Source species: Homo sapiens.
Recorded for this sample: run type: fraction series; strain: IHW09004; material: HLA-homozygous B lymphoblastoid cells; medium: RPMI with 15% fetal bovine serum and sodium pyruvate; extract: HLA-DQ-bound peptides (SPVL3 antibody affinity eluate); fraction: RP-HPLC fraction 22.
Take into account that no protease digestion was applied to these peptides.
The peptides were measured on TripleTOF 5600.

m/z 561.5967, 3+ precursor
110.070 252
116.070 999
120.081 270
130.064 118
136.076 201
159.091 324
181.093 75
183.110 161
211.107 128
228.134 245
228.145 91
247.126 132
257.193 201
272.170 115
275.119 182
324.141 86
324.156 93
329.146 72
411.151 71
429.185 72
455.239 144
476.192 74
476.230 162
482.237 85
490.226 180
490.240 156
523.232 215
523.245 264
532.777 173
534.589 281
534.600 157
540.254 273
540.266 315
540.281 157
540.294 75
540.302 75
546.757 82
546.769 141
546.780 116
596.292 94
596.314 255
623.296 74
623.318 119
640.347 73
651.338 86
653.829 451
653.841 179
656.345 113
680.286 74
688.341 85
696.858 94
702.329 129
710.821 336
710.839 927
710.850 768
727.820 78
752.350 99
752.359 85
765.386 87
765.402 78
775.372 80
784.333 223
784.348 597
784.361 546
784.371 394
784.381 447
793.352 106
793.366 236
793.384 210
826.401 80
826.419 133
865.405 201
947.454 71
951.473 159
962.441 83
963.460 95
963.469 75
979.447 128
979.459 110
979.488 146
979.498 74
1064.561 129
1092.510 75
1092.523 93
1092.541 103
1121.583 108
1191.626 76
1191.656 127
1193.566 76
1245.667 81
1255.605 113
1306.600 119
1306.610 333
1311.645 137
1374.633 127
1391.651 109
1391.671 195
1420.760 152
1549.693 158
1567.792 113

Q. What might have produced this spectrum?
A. LNYQHHWIVDNM[+15.9949]P
How sure: 99%

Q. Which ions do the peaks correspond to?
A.
116.070 y1+
228.134 b2+
793.366 b6+
979.459 b7+
490.226 b7++
1092.541 b8+
546.769 b8++
1191.626 b9+
596.314 b9++
1306.610 b10+
653.829 b10++
710.839 b11++
784.361 b12++
963.469 y8-CH4SO+
1391.651 y11-CH4SO+
211.107 b2-NH3+
775.372 b6-H2O+
962.441 b7-NH3+
702.329 b11-NH3++
1549.693 b12-H2O+
540.266 prec-CH4SO+++
329.146 internal VDN
429.185 internal YQH
110.070 imm(H)
136.076 imm(Y)
159.091 imm(W)